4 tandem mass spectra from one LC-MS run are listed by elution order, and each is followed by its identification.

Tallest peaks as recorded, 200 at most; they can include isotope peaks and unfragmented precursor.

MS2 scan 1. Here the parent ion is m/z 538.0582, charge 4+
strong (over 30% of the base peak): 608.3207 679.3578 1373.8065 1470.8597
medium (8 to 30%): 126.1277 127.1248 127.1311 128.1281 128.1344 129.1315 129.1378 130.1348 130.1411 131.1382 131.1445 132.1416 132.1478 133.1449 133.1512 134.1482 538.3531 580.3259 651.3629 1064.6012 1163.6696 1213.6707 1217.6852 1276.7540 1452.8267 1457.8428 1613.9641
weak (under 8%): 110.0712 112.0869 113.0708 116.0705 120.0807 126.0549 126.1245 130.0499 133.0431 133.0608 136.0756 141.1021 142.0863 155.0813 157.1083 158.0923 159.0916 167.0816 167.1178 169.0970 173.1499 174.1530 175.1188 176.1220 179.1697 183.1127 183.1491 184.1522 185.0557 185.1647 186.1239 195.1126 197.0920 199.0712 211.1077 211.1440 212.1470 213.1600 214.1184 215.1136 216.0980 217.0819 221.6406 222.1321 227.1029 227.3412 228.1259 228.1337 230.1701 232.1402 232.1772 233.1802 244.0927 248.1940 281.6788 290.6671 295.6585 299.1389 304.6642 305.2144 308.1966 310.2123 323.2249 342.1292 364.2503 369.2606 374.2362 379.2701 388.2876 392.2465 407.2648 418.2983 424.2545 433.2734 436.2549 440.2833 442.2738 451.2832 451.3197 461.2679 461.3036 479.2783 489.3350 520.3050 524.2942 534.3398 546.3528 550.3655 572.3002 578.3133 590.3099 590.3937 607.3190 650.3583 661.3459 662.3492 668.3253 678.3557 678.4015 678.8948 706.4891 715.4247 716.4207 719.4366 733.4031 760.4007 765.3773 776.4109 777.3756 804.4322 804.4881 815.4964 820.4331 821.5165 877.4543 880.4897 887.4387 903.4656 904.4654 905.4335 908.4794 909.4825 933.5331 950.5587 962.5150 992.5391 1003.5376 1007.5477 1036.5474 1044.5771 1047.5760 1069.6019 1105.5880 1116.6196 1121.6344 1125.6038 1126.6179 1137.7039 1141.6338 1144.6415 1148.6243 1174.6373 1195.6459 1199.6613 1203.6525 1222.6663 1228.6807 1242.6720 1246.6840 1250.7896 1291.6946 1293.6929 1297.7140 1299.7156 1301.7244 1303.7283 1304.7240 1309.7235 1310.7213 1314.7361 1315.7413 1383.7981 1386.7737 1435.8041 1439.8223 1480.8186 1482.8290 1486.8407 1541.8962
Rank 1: (+304.21)-SSEAPPLVNEDVK(+304.21)R
Estimated confidence: 99%
Also possible: n/a
PTMs: a TMTpro tag on the N-terminus and a TMTpro tag on K13
Error: +0.1 ppm
Bonds covered: 12 of 13
Organism: Rattus norvegicus
Neutral mass: 2148.204 Da
Peptide ends: one end was not made by the enzyme
Fragment assignments: 112.09 -> imm(R-NH3), 126.12 -> reporter ion, 126.13 -> reporter ion, 127.12 -> reporter ion, 127.13 -> reporter ion, 128.13 -> reporter ion, 128.13 -> reporter ion, 129.13 -> reporter ion, 129.14 -> reporter ion, 130.13 -> reporter ion, 130.14 -> reporter ion, 131.14 -> reporter ion, 131.14 -> reporter ion, 132.14 -> reporter ion, 132.15 -> reporter ion, 133.14 -> reporter ion, 133.15 -> reporter ion, 134.15 -> reporter ion, 141.10 -> int. AP-CO, 157.11 -> y1-H2O, 158.09 -> y1-NH3, 167.12 -> int. PP-CO, 169.10 -> int. AP, 175.12 -> y1, 176.12 -> y1 M+1, 183.15 -> int. PL-CO, 184.15 -> int. PL-CO M+1, 185.16 -> int. LV-CO, 186.12 -> int. VN-CO, 195.11 -> int. PP, 199.07 -> int. SE-H2O, 211.14 -> int. PL, 212.15 -> int. PL M+1, 213.16 -> int. LV, 214.12 -> int. VN, 216.10 -> int. NE-CO, 217.08 -> int. SE, 244.09 -> int. NE, 305.21 -> intact tag, 308.20 -> int. PPL, 310.21 -> int. PLV, 364.25 -> a1, 392.25 -> b1, 407.26 -> int. PPLV, 424.25 -> int. PLVN, 451.28 -> a2, 461.27 -> b2-H2O, 479.28 -> b2, 524.29 -> y6-NH3++, 580.33 -> a3, 590.31 -> b3-H2O, 590.39 -> y2-NH3, 608.32 -> b3, 651.36 -> a4, 661.35 -> b4-H2O, 668.33 -> int. PLVNED, 678.40 -> y9-H2O++, 678.89 -> y9-NH3++, 679.36 -> b4, 706.49 -> y3, 776.41 -> b5, 804.49 -> y4-NH3, 821.52 -> y4, 933.53 -> y5-NH3, 950.56 -> y5, 1047.58 -> y6-NH3, 1064.60 -> y6, 1163.67 -> y7, 1199.66 -> b9, 1276.75 -> y8, 1373.81 -> y9, 1470.86 -> y10, 1541.90 -> y11

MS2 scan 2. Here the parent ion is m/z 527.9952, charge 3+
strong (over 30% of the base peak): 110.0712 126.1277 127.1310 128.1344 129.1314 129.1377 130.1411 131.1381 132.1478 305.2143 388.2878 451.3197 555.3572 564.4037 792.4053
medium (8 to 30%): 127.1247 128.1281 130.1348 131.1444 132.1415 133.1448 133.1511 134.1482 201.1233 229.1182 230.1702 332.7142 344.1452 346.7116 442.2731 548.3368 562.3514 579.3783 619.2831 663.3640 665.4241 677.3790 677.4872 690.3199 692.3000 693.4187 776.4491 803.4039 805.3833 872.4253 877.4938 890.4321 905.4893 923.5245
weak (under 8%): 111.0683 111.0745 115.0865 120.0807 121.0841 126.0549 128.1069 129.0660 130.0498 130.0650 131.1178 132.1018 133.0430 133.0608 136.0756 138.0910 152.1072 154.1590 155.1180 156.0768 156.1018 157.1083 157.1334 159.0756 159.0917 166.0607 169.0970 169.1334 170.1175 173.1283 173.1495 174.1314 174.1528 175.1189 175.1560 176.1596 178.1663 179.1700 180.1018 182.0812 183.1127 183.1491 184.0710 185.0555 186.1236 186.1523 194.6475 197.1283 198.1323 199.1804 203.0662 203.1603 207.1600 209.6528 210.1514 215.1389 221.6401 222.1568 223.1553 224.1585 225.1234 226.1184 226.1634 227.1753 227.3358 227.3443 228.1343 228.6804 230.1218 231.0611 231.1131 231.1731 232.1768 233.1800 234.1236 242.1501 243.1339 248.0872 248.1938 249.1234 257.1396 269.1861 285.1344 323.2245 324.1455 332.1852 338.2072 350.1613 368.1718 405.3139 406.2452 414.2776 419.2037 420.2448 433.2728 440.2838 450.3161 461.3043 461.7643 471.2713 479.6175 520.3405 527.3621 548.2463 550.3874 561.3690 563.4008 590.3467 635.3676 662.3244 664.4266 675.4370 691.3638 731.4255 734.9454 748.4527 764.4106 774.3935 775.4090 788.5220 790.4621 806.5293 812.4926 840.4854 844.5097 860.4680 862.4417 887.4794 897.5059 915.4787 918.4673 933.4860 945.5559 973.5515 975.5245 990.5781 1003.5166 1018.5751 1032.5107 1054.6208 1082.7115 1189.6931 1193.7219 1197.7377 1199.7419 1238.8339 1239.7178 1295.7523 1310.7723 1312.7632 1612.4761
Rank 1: LDDK(+304.21)ELLK(+304.21)
Estimated confidence: 99%
Also possible: n/a
PTMs: a TMTpro tag on K4 and a TMTpro tag on K8
Error: +0.2 ppm
Bonds covered: 7 of 7
Neutral mass: 1580.964 Da
Fragment assignments: 126.13 -> reporter ion, 127.12 -> reporter ion, 127.13 -> reporter ion, 128.13 -> reporter ion, 128.13 -> reporter ion, 129.13 -> reporter ion, 129.14 -> reporter ion, 130.13 -> reporter ion, 130.14 -> reporter ion, 131.14 -> reporter ion, 131.14 -> reporter ion, 132.14 -> reporter ion, 132.15 -> reporter ion, 133.14 -> reporter ion, 133.15 -> reporter ion, 134.15 -> reporter ion, 201.12 -> a2, 226.16 -> y1++, 229.12 -> b2, 230.12 -> b2 M+1, 305.21 -> intact tag, 344.15 -> b3, 451.32 -> y1, 564.40 -> y2, 663.36 -> int. DDK(+304.21), 675.44 -> int. K(+304.21)EL, 677.38 -> int. DK(+304.21)E, 677.49 -> y3, 734.95 -> y7++, 748.45 -> a4, 776.45 -> b4, 788.52 -> y4-H2O, 790.46 -> int. DK(+304.21)EL, 792.41 -> int. DDK(+304.21)E, 806.53 -> y4, 877.49 -> a5, 887.48 -> b5-H2O, 905.49 -> b5, 990.58 -> a6, 1018.58 -> b6, 1238.83 -> y5

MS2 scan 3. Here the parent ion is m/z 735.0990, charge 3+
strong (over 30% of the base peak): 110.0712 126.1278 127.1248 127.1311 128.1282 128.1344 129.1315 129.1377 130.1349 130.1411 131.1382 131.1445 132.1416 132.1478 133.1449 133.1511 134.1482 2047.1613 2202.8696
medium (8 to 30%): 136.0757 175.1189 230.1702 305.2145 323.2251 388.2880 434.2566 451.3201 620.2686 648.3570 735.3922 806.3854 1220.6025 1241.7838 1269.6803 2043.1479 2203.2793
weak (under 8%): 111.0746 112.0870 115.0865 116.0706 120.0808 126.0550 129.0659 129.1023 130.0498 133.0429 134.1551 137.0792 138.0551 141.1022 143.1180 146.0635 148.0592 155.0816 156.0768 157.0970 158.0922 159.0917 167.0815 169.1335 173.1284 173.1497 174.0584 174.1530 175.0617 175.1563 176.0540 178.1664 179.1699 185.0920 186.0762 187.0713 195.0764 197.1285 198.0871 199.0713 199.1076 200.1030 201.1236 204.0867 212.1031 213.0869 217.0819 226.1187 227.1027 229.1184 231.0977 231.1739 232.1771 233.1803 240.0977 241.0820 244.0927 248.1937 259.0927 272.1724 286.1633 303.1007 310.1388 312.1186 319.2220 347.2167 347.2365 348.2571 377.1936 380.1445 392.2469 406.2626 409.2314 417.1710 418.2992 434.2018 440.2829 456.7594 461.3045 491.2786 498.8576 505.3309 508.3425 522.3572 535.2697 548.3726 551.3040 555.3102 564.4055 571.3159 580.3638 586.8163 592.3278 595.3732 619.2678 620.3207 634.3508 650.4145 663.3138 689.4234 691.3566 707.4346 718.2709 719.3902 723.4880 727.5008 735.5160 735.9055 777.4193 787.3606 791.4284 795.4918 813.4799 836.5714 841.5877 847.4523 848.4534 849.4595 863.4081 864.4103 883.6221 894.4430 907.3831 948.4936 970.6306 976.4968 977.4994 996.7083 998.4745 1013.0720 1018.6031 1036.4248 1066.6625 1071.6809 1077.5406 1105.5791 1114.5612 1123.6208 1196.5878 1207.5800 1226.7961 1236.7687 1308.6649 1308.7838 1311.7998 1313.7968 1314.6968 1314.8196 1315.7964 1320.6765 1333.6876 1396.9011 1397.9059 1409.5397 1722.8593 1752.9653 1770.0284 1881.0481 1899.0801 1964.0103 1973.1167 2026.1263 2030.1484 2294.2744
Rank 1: (+304.21)-EGEADGITELK(+304.21)K(+304.21) at M+1
Estimated confidence: 90%
Also possible: n/a
PTMs: a TMTpro tag on the N-terminus, a TMTpro tag on K11 and a TMTpro tag on K12
Bonds covered: 11 of 11
Neutral mass: 2202.275 Da (M+1 peak)
Fragment assignments: 126.13 -> reporter ion, 127.12 -> reporter ion, 127.13 -> reporter ion, 128.13 -> reporter ion, 128.13 -> reporter ion, 129.13 -> reporter ion, 129.14 -> reporter ion, 130.13 -> reporter ion, 130.14 -> reporter ion, 131.14 -> reporter ion, 131.14 -> reporter ion, 132.14 -> reporter ion, 132.15 -> reporter ion, 133.14 -> reporter ion, 133.15 -> reporter ion, 134.15 -> reporter ion, 134.16 -> reporter ion, 305.21 -> intact tag, 406.26 -> a1, 434.26 -> b1, 451.32 -> y1, 491.28 -> b2, 498.86 -> y3++, 592.33 -> a3, 620.32 -> b3, 691.36 -> b4, 806.39 -> b5, 863.41 -> b6, 864.41 -> b6 M+1, 883.62 -> y2, 948.49 -> a7, 976.50 -> b7, 977.50 -> b7 M+1, 996.71 -> y3, 1077.54 -> b8, 1226.80 -> y5, 1396.90 -> y7, 1397.91 -> y7 M+1

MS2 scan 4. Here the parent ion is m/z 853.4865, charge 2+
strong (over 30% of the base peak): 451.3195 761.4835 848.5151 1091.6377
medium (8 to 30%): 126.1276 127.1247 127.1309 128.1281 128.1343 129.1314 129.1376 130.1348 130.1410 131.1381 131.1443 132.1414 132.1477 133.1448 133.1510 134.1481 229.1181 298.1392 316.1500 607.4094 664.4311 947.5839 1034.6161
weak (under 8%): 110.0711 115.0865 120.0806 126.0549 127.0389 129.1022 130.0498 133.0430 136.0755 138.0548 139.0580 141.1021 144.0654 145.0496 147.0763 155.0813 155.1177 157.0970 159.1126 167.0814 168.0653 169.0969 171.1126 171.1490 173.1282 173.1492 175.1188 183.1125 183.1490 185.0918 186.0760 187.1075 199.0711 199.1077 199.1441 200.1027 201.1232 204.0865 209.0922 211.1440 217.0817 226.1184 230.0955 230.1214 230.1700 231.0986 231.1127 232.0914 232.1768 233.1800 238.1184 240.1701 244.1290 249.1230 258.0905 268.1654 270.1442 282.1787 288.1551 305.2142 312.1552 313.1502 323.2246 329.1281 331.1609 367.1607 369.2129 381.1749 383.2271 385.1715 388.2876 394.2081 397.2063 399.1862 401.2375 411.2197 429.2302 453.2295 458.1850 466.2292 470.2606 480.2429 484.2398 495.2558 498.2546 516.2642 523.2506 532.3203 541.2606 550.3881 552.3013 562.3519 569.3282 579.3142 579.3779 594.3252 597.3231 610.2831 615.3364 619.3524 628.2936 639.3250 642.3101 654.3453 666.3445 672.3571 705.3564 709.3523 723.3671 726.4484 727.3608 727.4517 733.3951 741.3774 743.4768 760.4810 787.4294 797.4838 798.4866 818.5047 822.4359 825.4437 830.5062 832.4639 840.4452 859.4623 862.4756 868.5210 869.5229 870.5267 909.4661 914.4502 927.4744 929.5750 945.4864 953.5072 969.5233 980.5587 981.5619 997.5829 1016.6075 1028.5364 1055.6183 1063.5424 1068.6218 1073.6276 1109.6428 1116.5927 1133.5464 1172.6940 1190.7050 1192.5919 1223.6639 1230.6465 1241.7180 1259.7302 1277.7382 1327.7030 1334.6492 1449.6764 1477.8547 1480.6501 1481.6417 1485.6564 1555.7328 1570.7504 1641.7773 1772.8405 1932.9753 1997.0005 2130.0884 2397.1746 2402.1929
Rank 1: VESISVGSVSPGGVK(+304.21)
Estimated confidence: 99%
Also possible: n/a
PTMs: a TMTpro tag on K15
Error: +0.1 ppm
Bonds covered: 13 of 14
Neutral mass: 1704.958 Da
Fragment assignments: 126.13 -> reporter ion, 127.12 -> reporter ion, 127.13 -> reporter ion, 128.13 -> reporter ion, 128.13 -> reporter ion, 129.10 -> int. VG-CO, 129.13 -> reporter ion, 129.14 -> reporter ion, 130.13 -> reporter ion, 130.14 -> reporter ion, 131.14 -> reporter ion, 131.14 -> reporter ion, 132.14 -> reporter ion, 132.15 -> reporter ion, 133.14 -> reporter ion, 133.15 -> reporter ion, 134.15 -> reporter ion, 155.08 -> int. PG, 157.10 -> int. VG, 159.11 -> int. SV-CO, 167.08 -> int. SP-H2O, 169.10 -> int. SV-H2O, 185.09 -> int. SP, 187.11 -> int. SV, 199.07 -> int. ES-H2O, 201.12 -> a2, 217.08 -> int. ES, 226.12 -> int. SVG-H2O, 229.12 -> b2, 230.12 -> b2 M+1, 244.13 -> int. SVG, 288.16 -> a3, 298.14 -> b3-H2O, 305.21 -> intact tag, 316.15 -> b3, 331.16 -> int. SVGS, 401.24 -> a4, 411.22 -> b4-H2O, 429.23 -> b4, 451.32 -> y1, 498.25 -> b5-H2O, 516.26 -> b5, 550.39 -> y2, 597.32 -> b6-H2O, 607.41 -> y3, 615.34 -> b6, 654.35 -> b7-H2O, 664.43 -> y4, 672.36 -> b7, 741.38 -> b8-H2O, 761.48 -> y5, 830.51 -> y6-H2O, 840.45 -> b9-H2O, 848.52 -> y6, 927.47 -> b10-H2O, 929.58 -> y7-H2O, 945.49 -> b10, 947.58 -> y7, 1016.61 -> y8-H2O, 1034.62 -> y8, 1073.63 -> y9-H2O, 1091.64 -> y9, 1172.69 -> y10-H2O, 1190.71 -> y10, 1259.73 -> y11-H2O, 1277.74 -> y11, 1477.85 -> y13

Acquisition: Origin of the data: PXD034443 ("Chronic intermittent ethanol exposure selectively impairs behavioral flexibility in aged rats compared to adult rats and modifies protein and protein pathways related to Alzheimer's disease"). Organism: Rattus norvegicus. Digestion: trypsin. The instrument was Q Exactive HF.